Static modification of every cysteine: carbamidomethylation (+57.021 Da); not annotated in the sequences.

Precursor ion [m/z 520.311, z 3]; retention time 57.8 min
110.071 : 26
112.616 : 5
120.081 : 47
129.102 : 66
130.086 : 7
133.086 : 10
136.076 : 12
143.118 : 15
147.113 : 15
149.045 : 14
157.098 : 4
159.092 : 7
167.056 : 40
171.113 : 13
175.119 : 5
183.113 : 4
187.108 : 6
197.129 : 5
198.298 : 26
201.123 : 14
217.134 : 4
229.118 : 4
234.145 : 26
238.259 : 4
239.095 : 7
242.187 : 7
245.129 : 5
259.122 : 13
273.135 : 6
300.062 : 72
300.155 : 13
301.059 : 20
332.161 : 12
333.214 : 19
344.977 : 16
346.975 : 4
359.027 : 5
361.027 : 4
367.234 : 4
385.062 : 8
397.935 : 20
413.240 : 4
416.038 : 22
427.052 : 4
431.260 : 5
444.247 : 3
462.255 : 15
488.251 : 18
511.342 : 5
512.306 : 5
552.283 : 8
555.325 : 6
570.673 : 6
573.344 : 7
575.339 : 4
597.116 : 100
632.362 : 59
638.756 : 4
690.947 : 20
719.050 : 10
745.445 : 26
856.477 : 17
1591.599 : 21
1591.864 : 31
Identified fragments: 147.113 = y1 | 234.145 = y2 | 333.214 = y3 | 462.255 = y4 | 575.339 = y5 | 632.362 = y6 | 745.445 = y7 | 242.187 = b2 | 573.344 = b5 | 129.102 = y1-H2O | 130.086 = y1-NH3 | 444.247 = y4-H2O | 856.477 = y8-NH3 | 555.325 = b5-H2O | 300.155 = GLE internal | 332.161 = SPF internal | 413.240 = LGLE internal | 120.081 = immonium F
Best candidate: IKSPFIQLGLEVSK (secure, 99%)
Mods: none; Molecular formula: C73H123N17O20; Theoretical neutral mass: 1557.9130 Da; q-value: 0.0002; Species: Schistosoma mansoni; Residues the ladder does not order: I1-K2, S3-F5, I6-Q7

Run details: Species: Schistosoma mansoni. Sample details: material: esophageal fragment; time: adult, 45 days after mouse infection. The protein sample was treated with trypsin for digestion.